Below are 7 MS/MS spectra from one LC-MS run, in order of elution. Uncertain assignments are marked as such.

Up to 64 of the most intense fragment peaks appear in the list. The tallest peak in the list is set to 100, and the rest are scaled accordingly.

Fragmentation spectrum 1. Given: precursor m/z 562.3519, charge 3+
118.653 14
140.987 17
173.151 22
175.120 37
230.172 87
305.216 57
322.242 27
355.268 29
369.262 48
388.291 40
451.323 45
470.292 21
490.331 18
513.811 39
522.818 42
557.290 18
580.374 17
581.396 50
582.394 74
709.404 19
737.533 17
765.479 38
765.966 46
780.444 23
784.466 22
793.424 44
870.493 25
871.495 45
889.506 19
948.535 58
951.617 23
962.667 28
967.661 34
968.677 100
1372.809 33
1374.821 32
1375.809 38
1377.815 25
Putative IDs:
* [TMTpro]-K[TMTpro]PAAEEK[TMTpro] [fairly confident]
Mass error: -0.1 ppm | Bonds covered: 5 of 6 | Organism: Mus musculus | Stretches of unproven order: P2-A3
Fragment assignments: cleaved tag (305.216) | b1^2 (369.262) | y1 (451.323) | y2 (580.374) | y3 (709.404) | y4 (780.444) | y6 (948.535)

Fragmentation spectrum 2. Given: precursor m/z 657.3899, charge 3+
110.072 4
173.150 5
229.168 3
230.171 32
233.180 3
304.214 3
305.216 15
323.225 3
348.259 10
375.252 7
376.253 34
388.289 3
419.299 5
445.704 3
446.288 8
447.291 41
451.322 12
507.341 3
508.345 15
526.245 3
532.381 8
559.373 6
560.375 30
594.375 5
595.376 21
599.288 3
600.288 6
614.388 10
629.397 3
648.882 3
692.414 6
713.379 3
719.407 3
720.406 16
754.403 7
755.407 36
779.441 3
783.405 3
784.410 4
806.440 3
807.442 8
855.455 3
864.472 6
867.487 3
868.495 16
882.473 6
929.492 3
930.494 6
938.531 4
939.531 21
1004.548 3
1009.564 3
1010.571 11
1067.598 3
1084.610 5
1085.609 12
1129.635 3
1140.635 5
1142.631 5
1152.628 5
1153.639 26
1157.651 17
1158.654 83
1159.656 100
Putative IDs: none found
Part of the spectrum fits: [TMTpro]-AAIC[Carbamidomethyl]SGK[TMTpro]/2 at m/z 657.89, with b2 (447.291) | y1 (451.322) | y2 (508.345) | b3 (560.375) | y3 (595.376) | b4 (720.406) | y4 (755.407) | y6 (939.531)

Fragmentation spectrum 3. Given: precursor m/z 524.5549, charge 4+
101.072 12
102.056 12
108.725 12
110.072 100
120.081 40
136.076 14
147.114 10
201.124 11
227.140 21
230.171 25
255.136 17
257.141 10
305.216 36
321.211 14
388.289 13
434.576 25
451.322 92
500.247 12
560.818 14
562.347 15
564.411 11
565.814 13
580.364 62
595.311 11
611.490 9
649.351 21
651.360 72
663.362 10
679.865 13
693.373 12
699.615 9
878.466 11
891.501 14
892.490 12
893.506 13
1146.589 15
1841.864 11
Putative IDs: not identified

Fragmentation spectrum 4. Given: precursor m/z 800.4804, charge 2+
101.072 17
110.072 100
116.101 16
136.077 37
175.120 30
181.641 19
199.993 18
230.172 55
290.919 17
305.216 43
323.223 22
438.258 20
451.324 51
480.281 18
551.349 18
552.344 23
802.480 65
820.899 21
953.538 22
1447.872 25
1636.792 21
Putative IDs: unidentified

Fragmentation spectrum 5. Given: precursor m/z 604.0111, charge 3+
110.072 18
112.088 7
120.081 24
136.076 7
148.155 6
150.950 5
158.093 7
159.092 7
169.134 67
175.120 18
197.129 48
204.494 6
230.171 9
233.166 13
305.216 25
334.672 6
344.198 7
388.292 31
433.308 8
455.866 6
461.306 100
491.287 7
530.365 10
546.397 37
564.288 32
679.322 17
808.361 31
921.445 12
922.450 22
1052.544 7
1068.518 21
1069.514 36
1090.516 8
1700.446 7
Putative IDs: no peptide assigned

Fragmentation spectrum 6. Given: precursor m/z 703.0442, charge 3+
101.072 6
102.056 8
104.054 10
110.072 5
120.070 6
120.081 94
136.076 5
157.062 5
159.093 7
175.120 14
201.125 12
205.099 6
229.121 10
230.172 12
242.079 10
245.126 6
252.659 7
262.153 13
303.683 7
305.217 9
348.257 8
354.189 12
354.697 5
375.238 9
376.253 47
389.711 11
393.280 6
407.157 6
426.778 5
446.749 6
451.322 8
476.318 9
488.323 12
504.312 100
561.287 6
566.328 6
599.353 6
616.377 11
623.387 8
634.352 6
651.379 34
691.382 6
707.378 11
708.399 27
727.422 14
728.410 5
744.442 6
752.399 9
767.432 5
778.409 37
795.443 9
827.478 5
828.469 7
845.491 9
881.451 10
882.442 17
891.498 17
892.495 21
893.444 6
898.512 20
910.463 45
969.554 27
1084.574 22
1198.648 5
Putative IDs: no reliable match

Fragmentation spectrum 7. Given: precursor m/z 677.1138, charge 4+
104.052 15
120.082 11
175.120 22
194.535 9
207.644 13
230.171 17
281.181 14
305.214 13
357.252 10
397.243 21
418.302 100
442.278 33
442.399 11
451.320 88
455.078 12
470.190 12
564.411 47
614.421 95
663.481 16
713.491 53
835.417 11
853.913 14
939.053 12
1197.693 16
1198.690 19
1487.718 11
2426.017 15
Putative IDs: unidentified

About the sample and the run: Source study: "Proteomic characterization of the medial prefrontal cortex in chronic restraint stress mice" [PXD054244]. Sample: Mus musculus. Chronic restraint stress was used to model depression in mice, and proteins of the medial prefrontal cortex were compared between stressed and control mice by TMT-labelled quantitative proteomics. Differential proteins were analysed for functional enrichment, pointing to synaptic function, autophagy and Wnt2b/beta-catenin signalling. Experimental condition: material: medial prefrontal cortex. The protein sample was treated with trypsin for digestion. These spectra were measured on Orbitrap Fusion Lumos.